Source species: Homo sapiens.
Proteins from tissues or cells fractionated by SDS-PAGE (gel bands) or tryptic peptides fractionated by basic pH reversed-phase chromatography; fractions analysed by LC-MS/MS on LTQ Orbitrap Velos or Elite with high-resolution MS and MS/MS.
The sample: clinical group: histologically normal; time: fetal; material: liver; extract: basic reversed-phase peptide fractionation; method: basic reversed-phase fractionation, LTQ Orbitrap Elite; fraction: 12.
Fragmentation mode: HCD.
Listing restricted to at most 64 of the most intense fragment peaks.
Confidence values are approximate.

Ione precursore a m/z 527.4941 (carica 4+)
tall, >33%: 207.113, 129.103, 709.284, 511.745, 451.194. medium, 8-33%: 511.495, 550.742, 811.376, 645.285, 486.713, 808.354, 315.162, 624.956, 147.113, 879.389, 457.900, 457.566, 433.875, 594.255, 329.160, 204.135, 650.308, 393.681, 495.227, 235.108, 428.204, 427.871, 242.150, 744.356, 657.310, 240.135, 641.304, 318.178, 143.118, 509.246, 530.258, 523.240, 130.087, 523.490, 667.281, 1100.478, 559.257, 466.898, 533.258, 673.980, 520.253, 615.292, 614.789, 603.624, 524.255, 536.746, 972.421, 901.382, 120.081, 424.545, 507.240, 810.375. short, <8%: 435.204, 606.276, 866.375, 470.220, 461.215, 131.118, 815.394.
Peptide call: SFERHEDAQKAVDEM[Oxidation]NGK (confident, 99%)
Molecular formula: C86H135N27O33S; Theoretical neutral mass: 2105.9436 Da; Error: +1.7 ppm; Share of listed intensity explained: 72%; Observed mass: 2105.947 Da; Residues the ladder does not order: E3-R4, E14-M15
Assignments:
120.081 imm(F)
129.103 y1-H2O
130.087 y1-NH3
147.113 y1
204.135 y2
207.113 a2
235.108 b2
318.178 y3
329.160 b5++
393.681 b6++
433.875 b11+++
451.194 b7++
466.898 b12+++
486.713 b8++
511.495 p-CH4SO++++
511.745 p-CH4SO++++ iso1
520.253 b4
523.240 p-NH3++++
523.490 p-NH3++++ iso1
530.258 y5-CH4SO
550.742 b9++
594.255 y5
606.276 b10-NH3++
614.789 b10++
615.292 b10++ iso1
624.956 y16+++
641.304 b11-H2O++
645.285 y6-CH4SO
650.308 b11++
657.310 b5
673.980 y17+++
709.284 y6
744.356 y7-CH4SO
808.354 y7
815.394 y8-CH4SO
879.389 y8
901.382 b7
972.421 b8
1100.478 b9